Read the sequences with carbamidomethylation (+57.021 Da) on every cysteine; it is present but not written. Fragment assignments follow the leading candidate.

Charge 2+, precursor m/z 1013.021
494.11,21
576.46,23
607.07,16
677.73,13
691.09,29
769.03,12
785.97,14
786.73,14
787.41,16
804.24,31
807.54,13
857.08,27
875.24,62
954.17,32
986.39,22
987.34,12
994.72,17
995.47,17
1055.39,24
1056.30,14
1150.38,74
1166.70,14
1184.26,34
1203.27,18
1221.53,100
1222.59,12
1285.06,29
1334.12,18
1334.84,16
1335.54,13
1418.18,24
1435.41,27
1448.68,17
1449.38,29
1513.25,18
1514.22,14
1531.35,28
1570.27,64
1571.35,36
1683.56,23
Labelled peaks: 691.09 is y7 or b6, 804.24 is y8 or b7, 857.08 is b8-H2O or y9-H2O, 875.24 is y9 or b8, 986.39 is y10-NH3, 987.34 is y10-NH3 isotope, 1150.38 is y11, 1221.53 is y12, 1222.59 is y12 isotope, 1435.41 is y14, 1449.38 is b13
Top candidate: LQNYATIAFQALDGSGLSR
Chance of being right: 90%
Also possible: n/a
Modified residues: none
Chemical formula: C89H141N25O29
Share of listed intensity explained: 41%
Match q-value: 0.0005
Residues whose order the peaks leave open: L1-A5, T6-I7, F9-D13, G14-R19

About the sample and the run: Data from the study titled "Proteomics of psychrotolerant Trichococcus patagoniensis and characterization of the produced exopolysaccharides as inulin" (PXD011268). Source species: Trichococcus patagoniensis. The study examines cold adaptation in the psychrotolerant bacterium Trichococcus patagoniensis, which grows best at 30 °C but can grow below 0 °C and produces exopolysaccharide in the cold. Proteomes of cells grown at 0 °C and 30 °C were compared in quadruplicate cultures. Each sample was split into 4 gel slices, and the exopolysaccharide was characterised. Sample conditions: strain: DSM 18806T; material: cells; treatment: growth at 0 °C; extract: French press lysate, in-gel tryptic digest; fraction: gel slice c. For digestion, trypsin was used. Spectra were acquired by CID fragmentation; the instrument was LTQ Orbitrap. Fragment m/z values are accurate only to about 0.5.